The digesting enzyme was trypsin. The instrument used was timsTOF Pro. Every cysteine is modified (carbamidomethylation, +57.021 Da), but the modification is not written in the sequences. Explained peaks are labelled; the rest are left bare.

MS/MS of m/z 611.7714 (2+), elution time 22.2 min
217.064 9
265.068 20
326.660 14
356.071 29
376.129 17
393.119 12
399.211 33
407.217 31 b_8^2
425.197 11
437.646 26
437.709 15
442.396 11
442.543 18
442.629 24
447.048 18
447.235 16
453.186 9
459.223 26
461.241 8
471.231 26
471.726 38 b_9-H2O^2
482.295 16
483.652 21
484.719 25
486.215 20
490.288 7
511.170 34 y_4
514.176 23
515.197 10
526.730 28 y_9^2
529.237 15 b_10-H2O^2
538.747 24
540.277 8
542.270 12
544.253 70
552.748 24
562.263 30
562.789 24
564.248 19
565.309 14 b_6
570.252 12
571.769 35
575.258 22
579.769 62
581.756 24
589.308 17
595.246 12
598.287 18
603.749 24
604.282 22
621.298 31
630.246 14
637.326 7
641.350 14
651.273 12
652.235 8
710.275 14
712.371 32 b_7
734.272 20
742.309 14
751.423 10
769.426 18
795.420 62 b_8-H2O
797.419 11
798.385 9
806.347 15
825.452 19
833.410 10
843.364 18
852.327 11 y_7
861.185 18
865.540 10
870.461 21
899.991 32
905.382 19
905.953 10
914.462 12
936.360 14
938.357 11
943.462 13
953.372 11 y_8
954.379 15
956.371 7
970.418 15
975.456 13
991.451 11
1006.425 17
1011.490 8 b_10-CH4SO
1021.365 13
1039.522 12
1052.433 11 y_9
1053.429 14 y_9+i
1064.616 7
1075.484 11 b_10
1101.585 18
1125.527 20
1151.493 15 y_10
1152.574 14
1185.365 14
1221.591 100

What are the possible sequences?
1. AVVTHGFTM(ox)DE 99%

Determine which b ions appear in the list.
b6, b7, b8 and b10.

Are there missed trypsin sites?
Count: 0.

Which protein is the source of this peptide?
Isoleucine--tRNA ligase (ileS, Q9AAA5), residues 628 to 638.